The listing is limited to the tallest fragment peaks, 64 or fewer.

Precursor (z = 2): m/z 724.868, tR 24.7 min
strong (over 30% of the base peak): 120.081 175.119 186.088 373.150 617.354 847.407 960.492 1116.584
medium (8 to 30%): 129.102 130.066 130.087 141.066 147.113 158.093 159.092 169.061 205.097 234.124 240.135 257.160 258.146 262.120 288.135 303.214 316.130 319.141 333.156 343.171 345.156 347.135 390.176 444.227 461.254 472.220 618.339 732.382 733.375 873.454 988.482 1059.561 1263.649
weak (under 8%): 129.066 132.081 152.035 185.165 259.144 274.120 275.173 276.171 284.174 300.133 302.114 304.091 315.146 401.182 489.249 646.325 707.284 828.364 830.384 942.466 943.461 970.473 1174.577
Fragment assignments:
120.081  imm. F
158.093  a2
159.092  imm. W
169.061  b2-NH3
175.119  y1
186.088  b2
205.097  FG internal
234.124  NF-CO internal
257.160  QK internal
262.120  NF internal
274.120  DW-CO internal
302.114  DW internal
303.214  y2
315.146  b3-H2O
316.130  b3-NH3
319.141  NFG internal
333.156  b3
373.150  b4-NH3
390.176  b4
461.254  a5
472.220  b5-NH3
489.249  b5
617.354  y4
732.382  y5
830.384  y6-NH3
847.407  y6
943.461  y7-NH3
960.492  y7
1059.561  y8
1116.584  y9
1263.649  y10
Top candidate: ANFGVLN(deam)DWQKR, probability 0.65 / ANFGVLNDWQ(deam)KR, probability 0.35
These differ only in where the modification sits.
Protein: Scleritin (I1VRM5); Precursor neutral mass: 1447.721 Da

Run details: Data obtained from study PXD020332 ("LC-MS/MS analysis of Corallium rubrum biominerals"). Sample organism: Corallium rubrum. Sample details: material: sclerites; extract: insoluble organic matrix (acetic acid insoluble); setting: aquarium-cultured colonies, 18 °C seawater. Protein cleavage by trypsin. Data were collected on Q Exactive HF.